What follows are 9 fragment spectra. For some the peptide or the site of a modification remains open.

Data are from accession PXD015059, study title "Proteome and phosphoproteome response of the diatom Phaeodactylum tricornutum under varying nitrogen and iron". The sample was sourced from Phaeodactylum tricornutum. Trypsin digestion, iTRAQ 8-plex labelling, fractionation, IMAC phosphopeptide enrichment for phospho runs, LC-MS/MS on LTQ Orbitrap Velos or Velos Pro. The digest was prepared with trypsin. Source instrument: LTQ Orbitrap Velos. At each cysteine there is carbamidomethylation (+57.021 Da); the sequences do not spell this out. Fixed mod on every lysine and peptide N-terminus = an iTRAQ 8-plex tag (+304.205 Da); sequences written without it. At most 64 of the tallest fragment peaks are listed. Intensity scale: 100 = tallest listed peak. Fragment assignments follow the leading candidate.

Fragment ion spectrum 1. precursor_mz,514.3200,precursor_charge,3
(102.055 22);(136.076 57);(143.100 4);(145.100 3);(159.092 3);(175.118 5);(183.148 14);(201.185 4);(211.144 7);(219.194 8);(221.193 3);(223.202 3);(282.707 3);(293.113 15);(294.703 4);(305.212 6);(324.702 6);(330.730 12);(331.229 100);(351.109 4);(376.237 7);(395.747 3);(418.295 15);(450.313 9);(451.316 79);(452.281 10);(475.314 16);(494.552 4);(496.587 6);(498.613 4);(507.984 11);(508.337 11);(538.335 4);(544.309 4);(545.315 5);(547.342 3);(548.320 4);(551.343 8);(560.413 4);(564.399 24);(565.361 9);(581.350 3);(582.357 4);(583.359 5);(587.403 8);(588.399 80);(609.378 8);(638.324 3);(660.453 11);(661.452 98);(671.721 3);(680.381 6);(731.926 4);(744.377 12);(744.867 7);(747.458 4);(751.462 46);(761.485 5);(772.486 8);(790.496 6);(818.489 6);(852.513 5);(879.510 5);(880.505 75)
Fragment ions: y1 +K = 451.316, y2 +I = 564.399, y2 2+ = 282.707, y3 +P = 661.452, y3 2+ = 331.229, y4 +E = 790.496, y4 2+ = 395.747, b1 +L = 418.295, b2 +G = 475.314, b3 +L = 588.399, b4 +Y = 751.462, b5 +E = 880.505, y4-H2O = 772.486, a5 = 852.513, int. PI-CO = 183.148, int. PI = 211.144, int. YE = 293.113, imm E = 102.055, imm Y = 136.076, whole tag = 305.212
First choice: LGLYEPIK
Reliability: 0.99
Lower-ranked matches: nothing close
Taxon: Phaeodactylum tricornutum

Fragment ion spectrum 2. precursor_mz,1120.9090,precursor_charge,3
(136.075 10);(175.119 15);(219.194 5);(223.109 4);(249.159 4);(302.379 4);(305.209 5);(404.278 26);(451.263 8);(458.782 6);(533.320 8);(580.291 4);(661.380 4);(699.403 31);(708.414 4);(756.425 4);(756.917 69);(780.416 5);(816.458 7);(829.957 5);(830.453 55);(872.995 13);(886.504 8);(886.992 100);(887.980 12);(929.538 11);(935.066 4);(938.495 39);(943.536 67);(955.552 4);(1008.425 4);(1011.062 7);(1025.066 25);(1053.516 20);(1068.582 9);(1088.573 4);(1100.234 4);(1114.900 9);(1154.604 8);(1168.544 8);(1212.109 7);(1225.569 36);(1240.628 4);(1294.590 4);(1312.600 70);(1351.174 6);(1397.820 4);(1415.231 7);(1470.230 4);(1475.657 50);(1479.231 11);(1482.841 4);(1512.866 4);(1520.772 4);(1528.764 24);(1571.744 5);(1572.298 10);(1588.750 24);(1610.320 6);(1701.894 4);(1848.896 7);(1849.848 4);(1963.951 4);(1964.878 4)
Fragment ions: y1 +R = 175.119, y3 +YL = 451.263, y6 +SLE = 780.416, y8 +GT = 938.495, y9 +D = 1053.516, y10 +D = 1168.544, y11 +G = 1225.569, y12 +S = 1312.600, y13 +Y = 1475.657, y14 +L = 1588.750, y16 +FL = 1848.896, y26 2+ = 1479.231, b1 +V = 404.278, b2 +E = 533.320, b3 +Q = 661.380, b5 2+ +VR = 458.782, b10 = 1397.820, b10 2+ = 699.403, b11 2+ +D = 756.917, b12 2+ +F = 830.453, b13 2+ +L = 886.992, b14 2+ +L = 943.536, b15 2+ +Y = 1025.066, b16 2+ +S = 1068.582, b18 2+ +GD = 1154.604, b19 2+ +D = 1212.109, b20 2+ +G = 1240.628, y12-H2O = 1294.590, y26-H2O 2+ = 1470.230, b17-NH3 2+ = 1088.573, b25-NH3 2+ = 1528.764, precursor-H2O 3+ = 1114.900, imm Y = 136.075, whole tag = 305.209
First choice: VEQVRPLVGDDFLLYSGDDGTSLEYLR
Reliability: 0.99
Lower-ranked matches: nothing close
Taxon: Phaeodactylum tricornutum

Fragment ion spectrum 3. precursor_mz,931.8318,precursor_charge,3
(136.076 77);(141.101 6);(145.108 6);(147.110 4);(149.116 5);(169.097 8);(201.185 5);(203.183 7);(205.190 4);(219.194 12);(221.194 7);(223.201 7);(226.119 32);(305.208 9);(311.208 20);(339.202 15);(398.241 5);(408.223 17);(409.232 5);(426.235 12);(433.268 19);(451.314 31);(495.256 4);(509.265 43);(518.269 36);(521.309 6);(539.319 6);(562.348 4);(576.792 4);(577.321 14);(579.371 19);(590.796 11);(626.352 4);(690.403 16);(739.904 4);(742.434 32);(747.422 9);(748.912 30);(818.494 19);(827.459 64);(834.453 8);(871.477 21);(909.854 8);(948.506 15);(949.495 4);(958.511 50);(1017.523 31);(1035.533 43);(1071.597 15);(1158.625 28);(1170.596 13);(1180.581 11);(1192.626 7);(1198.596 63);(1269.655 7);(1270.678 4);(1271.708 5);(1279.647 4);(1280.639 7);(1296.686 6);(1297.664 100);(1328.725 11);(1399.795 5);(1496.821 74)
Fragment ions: y1 +K = 451.314, y2 +Q = 579.371, y3 +Y = 742.434, y4 +E = 871.477, y5 +S = 958.511, y6 +L = 1071.597, y7 +S = 1158.625, y8 +L = 1271.708, y9 +G = 1328.725, y11 +PA = 1496.821, y11 2+ = 748.912, b1 +Q = 433.268, b3 +GS = 577.321, b4 +I = 690.403, b5 +G = 747.422, b6 +S = 834.453, b7 +N = 948.506, b8 +S = 1035.533, b9 +Y = 1198.596, b10 +V = 1297.664, y2-NH3 = 562.348, y11-H2O 2+ = 739.904, b8-H2O = 1017.523, b9-H2O = 1180.581, b10-H2O = 1279.647, b10-NH3 = 1280.639, a9 = 1170.596, int. PA-CO = 141.101, int. PA = 169.097, int. PAG = 226.119, int. PAGL = 339.202, int. PAGLS = 426.235, int. PAGLSL = 539.319, imm Y = 136.076, whole tag = 305.208
First choice: QGSIGSNSYVPAGLSLSEYQK
Reliability: 0.99
Lower-ranked matches: nothing close
Taxon: Phaeodactylum tricornutum

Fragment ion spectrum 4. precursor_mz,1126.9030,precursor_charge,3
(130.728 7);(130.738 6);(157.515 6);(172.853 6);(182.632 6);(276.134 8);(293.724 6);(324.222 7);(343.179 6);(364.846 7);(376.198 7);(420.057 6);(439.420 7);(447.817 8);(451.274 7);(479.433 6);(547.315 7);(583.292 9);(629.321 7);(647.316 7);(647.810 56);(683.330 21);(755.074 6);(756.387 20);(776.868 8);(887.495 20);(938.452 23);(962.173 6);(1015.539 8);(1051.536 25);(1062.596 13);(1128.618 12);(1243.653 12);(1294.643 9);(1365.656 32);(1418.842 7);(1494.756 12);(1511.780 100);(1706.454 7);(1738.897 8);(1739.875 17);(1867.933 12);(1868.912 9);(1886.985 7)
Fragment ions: y3 +NSR = 376.198, y8 = 887.495, y9 +Q = 1015.539, y10 +L = 1128.618, y11 +D = 1243.653, y14 +PGN = 1511.780, y14 2+ = 756.387, y16 +VQ = 1738.897, b2 +NQ = 547.315, b5 +EFD = 938.452, b6 +L = 1051.536, b8 +NE = 1294.643, b9 +A = 1365.656, b13 = 1739.875, b14 +Q = 1867.933, y14-NH3 = 1494.756, int. AFG = 276.134
First choice: NQEFDLNEAFGAVQPGNDLQGVIELNSR
Reliability: 0.90
Lower-ranked matches: nothing close
Taxon: Phaeodactylum tricornutum

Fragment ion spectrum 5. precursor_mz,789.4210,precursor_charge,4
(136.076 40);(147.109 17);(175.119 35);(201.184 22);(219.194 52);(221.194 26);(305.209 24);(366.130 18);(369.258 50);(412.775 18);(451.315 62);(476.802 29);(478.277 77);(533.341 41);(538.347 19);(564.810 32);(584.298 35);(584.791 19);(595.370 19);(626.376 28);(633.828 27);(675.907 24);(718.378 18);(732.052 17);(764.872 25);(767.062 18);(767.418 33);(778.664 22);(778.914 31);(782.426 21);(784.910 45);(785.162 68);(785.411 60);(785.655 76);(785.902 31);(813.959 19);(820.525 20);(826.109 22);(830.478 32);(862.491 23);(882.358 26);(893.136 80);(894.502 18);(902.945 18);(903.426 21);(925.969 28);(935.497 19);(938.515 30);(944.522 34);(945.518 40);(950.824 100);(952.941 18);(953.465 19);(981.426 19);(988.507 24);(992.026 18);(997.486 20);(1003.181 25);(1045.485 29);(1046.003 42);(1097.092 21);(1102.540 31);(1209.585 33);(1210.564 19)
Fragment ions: y1 +R = 175.119, y4 +GVF = 478.277, y11 2+ = 633.828, y13 2+ +FD = 764.872, y15 2+ +FE = 902.945, y18 2+ +GEV = 1045.485, y21 2+ +SQL = 1209.585, b1 2+ +K = 369.258, b2 2+ +S = 412.775, b3 2+ +Q = 476.802, b4 2+ +L = 533.341, b6 2+ +GE = 626.376, b7 2+ +V = 675.907, b9 2+ +FE = 813.959, b18 3+ = 893.136, precursor-H2O 4+ = 784.910, precursor-NH3 4+ = 785.162, whole tag = 305.209, precursor-NH3 4+ M+1 = 785.411, precursor-NH3 4+ M+2 = 785.655, precursor-NH3 4+ M+3 = 785.902
First choice: KSQLGEVFEFDRTSLESDGVFR
Reliability: 0.90
Lower-ranked matches: nothing close
Taxon: Phaeodactylum tricornutum

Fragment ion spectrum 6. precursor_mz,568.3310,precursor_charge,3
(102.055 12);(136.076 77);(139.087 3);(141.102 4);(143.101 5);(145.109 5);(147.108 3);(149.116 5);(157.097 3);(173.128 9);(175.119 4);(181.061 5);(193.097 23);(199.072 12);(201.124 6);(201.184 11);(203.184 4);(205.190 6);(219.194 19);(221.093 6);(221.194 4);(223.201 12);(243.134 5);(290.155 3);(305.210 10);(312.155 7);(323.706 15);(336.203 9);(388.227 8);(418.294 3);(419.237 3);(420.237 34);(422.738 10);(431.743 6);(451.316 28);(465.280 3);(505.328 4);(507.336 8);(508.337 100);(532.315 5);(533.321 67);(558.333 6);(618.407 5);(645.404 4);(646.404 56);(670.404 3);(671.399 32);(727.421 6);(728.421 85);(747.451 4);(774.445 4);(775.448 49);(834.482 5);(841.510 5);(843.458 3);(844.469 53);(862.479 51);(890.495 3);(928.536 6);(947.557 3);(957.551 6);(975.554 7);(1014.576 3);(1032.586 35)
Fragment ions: y1 +K = 451.316, y2 +G = 508.337, y3 +Y = 671.399, y3 2+ = 336.203, y4 +G = 728.421, y5 +L = 841.510, y6 +S = 928.536, b1 +D = 420.237, b2 +L = 533.321, b3 +L = 646.404, b4 +E = 775.448, b5 +S = 862.479, b6 +L = 975.554, b7 +G = 1032.586, b5-H2O = 844.469, b6-H2O = 957.551, b7-H2O = 1014.576, a2 = 505.328, a3 = 618.407, a4 = 747.451, a5 = 834.482, int. SL-CO = 173.128, int. GY-CO = 193.097, int. SL = 201.124, int. GY = 221.093, int. LE = 243.134, imm E = 102.055, imm Y = 136.076, whole tag = 305.210
First choice: DLLESLGYGK
Reliability: 0.99
Lower-ranked matches: nothing close
Taxon: Phaeodactylum tricornutum

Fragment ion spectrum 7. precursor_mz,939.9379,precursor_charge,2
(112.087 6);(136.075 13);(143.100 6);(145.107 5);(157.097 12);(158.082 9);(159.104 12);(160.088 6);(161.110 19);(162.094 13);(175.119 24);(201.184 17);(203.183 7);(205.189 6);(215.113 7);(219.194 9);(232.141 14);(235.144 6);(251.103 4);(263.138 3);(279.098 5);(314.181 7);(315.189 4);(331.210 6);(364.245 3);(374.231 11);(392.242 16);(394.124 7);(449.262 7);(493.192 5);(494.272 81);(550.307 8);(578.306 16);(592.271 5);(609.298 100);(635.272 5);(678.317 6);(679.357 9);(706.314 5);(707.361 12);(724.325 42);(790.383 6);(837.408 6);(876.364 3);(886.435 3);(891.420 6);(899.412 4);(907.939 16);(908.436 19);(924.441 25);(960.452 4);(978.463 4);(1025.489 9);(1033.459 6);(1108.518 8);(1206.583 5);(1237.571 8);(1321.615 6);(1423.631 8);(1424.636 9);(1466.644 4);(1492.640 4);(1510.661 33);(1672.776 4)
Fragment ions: y1 +R = 175.119, y2 +G = 232.141, y3 +V = 331.210, y4 +Y = 494.272, y5 +D = 609.298, y6 +D = 724.325, y7 +L = 837.408, y8 +S = 924.441, y9 +T = 1025.489, b1 +S = 392.242, b2 +G = 449.262, b3 +E = 578.306, y2-NH3 = 215.113, y3-NH3 = 314.181, y5-NH3 = 592.271, y6-H2O = 706.314, y10-CH4SO = 1108.518, y11-CH4SO = 1237.571, y13-CH4SO = 1423.631, b5-CH4SO = 790.383, b7-CH4SO = 978.463, b9-CH4SO = 1206.583, a1 = 364.245, a3 = 550.307, precursor-CH4SO 2+ = 907.939, int. VG = 157.097, int. YV-CO = 235.144, int. DY-CO = 251.103, int. YV = 263.138, int. DY = 279.098, int. DDY = 394.124, int. DDYV = 493.192, imm R-NH3 = 112.087, imm Y = 136.075, precursor-CH4SO 2+ M+1 = 908.436, y13-CH4SO M+1 = 1424.636
First choice: SGEEM(ox)TSLDDYVGR
Reliability: 0.99
Lower-ranked matches: nothing close
Taxon: Phaeodactylum tricornutum

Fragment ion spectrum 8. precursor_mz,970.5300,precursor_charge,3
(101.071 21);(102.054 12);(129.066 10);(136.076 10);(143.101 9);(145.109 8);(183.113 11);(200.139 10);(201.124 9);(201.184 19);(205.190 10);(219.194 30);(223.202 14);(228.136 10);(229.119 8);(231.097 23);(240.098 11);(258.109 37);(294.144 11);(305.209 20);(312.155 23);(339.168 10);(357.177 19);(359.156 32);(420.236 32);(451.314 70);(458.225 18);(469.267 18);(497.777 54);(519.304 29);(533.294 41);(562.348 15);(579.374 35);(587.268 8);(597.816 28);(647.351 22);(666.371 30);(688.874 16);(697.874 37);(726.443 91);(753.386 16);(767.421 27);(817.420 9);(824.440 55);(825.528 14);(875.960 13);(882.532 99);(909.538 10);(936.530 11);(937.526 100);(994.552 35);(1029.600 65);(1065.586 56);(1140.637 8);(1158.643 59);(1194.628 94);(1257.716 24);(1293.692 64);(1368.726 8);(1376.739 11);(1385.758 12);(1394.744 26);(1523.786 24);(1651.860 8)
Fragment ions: -
First choice: no peptide assigned

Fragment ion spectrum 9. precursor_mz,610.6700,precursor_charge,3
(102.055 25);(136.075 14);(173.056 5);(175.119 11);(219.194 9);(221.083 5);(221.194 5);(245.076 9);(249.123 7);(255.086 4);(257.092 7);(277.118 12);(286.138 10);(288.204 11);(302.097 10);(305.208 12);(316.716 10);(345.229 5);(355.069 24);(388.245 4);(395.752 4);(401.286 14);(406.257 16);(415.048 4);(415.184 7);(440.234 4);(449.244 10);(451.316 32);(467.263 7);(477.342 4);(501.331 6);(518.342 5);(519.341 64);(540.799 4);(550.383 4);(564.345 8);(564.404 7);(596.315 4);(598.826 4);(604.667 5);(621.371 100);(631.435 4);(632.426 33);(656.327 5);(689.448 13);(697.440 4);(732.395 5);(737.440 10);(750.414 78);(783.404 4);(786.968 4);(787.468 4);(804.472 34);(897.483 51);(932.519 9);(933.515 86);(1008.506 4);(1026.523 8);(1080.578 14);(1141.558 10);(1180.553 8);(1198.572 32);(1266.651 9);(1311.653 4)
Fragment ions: y1 +R = 175.119, y7 = 897.483, y7 2+ = 449.244, y10 2+ +VEA = 598.826, y11 +D = 1311.653, y11 2+ = 656.327, b1 +T = 406.257, b2 +L = 519.341, b6 = 933.515, b2-H2O = 501.331, precursor-H2O 3+ = 604.667, int. DVEA = 415.184, imm E = 102.055
First choice: TLDVEAMRQGLHR
Reliability: 0.25
Lower-ranked matches: TLDVAEMRQGLHR 0.05; another sequence or form 0.70